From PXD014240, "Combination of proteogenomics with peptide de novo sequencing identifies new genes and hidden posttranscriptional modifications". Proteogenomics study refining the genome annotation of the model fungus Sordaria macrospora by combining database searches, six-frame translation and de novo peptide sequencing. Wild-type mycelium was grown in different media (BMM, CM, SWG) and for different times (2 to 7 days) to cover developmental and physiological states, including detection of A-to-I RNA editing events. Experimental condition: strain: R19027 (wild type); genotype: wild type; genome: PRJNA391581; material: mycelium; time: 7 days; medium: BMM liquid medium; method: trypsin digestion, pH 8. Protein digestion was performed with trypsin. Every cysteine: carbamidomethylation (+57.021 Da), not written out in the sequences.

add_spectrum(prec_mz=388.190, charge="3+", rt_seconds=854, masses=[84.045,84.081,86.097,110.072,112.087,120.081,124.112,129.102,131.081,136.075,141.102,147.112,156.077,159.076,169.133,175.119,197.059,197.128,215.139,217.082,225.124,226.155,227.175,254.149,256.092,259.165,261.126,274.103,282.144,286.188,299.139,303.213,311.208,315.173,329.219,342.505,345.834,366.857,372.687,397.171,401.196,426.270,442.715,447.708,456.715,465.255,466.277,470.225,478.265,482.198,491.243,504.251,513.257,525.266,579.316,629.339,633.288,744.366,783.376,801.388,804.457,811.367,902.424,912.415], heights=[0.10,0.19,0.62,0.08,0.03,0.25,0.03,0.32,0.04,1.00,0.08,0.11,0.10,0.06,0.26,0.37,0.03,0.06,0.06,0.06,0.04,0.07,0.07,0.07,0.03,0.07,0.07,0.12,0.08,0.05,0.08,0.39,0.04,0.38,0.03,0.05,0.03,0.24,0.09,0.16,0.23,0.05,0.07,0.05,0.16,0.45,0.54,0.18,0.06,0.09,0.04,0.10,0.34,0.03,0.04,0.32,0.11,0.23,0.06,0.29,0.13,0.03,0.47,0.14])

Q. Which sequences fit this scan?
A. M[Oxidation]LTGDYYKR [99%]

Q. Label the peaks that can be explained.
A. imm. K-17 = 84.081 | imm. L/I = 86.097 | imm. R-17 = 112.087 | int(TG-28) = 131.081 | imm. Y = 136.075 | int(TG) = 159.076 | y1 = 175.119 | b2-64 = 197.128 | int(LT) = 215.139 | int(TGD-18) = 256.092 | b2 = 261.126 | int(TGD) = 274.103 | y2-17 = 286.188 | y2 = 303.213 | y4(2+) = 315.173 | precursor-64(3+) = 366.857 | y5(2+) = 372.687 | y6(2+) = 401.196 | y7-18(2+) = 442.715 | y3 = 466.277 | b5-64 = 470.225 | y4 = 629.339 | b6-64 = 633.288 | y5 = 744.366 | y6-18 = 783.376 | y6 = 801.388

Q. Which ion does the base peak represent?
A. m/z: 136.075 | Ion: imm. Y | Description: the immonium ion of tyrosine